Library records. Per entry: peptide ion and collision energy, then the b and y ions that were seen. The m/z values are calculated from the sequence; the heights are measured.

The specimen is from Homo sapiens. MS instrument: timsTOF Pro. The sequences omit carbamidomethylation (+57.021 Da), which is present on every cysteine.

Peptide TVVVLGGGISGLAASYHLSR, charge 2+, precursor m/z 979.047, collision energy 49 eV
```
512.294 [100] y4
904.464 [99] y8
300.192 [98] b3
796.493 [86] b9
1074.569 [86] y10
1161.601 [75] y11
399.260 [62] b4
1445.800 [58] b16
201.123 [52] b2
762.389 [50] y6
512.344 [49] b5
262.151 [46] y2
833.426 [46] y7
683.409 [45] b8
883.525 [45] b10
1445.750 [45] y15
940.546 [30] b11
626.387 [28] b7
569.366 [28] b6
1274.685 [28] y12
1017.548 [27] y9
1388.728 [24] y14
1124.667 [15] b13
1558.834 [11] y16
```

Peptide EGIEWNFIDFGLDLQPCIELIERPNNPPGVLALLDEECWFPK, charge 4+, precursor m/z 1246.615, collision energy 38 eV
```
737.344 [100] y5
935.974 [83] y16²⁺
391.234 [73] y3
1110.456 [66] y8
1251.568 [57] b10
1104.500 [52] b9
```

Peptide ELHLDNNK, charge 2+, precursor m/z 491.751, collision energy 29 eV
```
740.369 [100] y6
603.310 [82] y5
380.193 [63] b3
608.304 [39] b5
722.347 [37] b6
490.226 [27] y4
836.390 [19] b7
375.199 [19] y3
493.277 [15] b4
261.156 [11] y2
853.453 [10] y7
243.134 [8] b2
```

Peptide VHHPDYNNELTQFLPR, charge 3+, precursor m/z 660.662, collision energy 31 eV
```
761.430 [100] y6
660.383 [78] y5
553.736 [75] b9²⁺
610.278 [63] b10²⁺
489.215 [58] b8²⁺
432.193 [57] b7²⁺
532.324 [55] y4
374.194 [48] b3
385.256 [47] y3
854.908 [45] b14²⁺
798.365 [42] b13²⁺
749.337 [30] b6
977.422 [27] b8
1003.557 [16] y8
1219.549 [16] b10
874.515 [9] y7
```

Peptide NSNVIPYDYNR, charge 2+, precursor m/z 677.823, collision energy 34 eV
```
827.368 [100] y6
528.278 [17] b5
452.225 [15] y3
730.315 [14] y5
316.125 [14] b3
567.252 [14] y4
940.452 [12] y7
1039.521 [10] y8
415.194 [8] b4
1153.564 [7] y9
```

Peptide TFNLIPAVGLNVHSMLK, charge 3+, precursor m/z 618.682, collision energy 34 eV
```
471.265 [100] y8²⁺
615.328 [82] y5
249.123 [80] b2
689.897 [74] y13²⁺
414.723 [73] y7²⁺
828.440 [60] y7
363.166 [57] b3
714.397 [56] y6
941.524 [54] y8
1168.651 [45] y11
584.829 [44] y11²⁺
478.269 [43] y4
998.545 [43] y9
260.197 [40] y2
633.355 [39] y12²⁺
803.461 [36] y15²⁺
1097.614 [32] y10
686.387 [28] b6
1265.703 [24] y12
589.334 [22] b5
476.250 [22] b4
1378.787 [5] y13
```

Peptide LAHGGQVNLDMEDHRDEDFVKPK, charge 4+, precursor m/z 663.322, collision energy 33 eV
```
564.289 [100] b6
937.441 [66] y15²⁺
282.648 [38] b6²⁺
635.831 [37] y10²⁺
823.386 [35] y13²⁺
994.463 [35] y16²⁺
618.397 [33] y5
503.259 [33] b10²⁺
880.899 [30] y14²⁺
389.204 [27] b8²⁺
1136.552 [27] b11
663.357 [25] b7
757.865 [22] y12²⁺
777.400 [21] b8
1005.511 [20] b10
322.187 [17] b3
372.261 [14] y3
```

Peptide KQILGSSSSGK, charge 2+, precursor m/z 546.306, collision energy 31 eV
```
609.284 [100] y7
835.452 [82] y9
483.329 [75] b4
552.262 [73] y6
540.350 [69] b5
722.368 [56] y8
963.511 [25] y10
```

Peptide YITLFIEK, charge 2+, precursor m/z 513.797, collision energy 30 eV
```
751.439 [100] b6
277.155 [64] b2
863.524 [60] y7
750.440 [55] y6
389.239 [46] y3
649.392 [42] y5
536.308 [41] y4
276.155 [34] y2
```

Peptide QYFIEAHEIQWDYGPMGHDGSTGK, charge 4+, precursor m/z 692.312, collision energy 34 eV
```
603.764 [100] y12²⁺
1043.458 [79] y19²⁺
522.232 [67] y11²⁺
661.278 [57] y13²⁺
439.198 [53] b3
986.436 [53] y10
493.722 [52] y10²⁺
351.164 [50] y7²⁺
305.182 [43] y3
225.121 [40] y5²⁺
874.888 [37] y16²⁺
564.262 [36] y6
292.129 [34] b2
449.235 [33] y5
889.383 [30] y9
1043.458 [30] y11
1206.521 [28] y12
701.321 [23] y7
552.282 [21] b4
758.343 [21] y8
1321.548 [13] y13
1507.627 [10] y14
```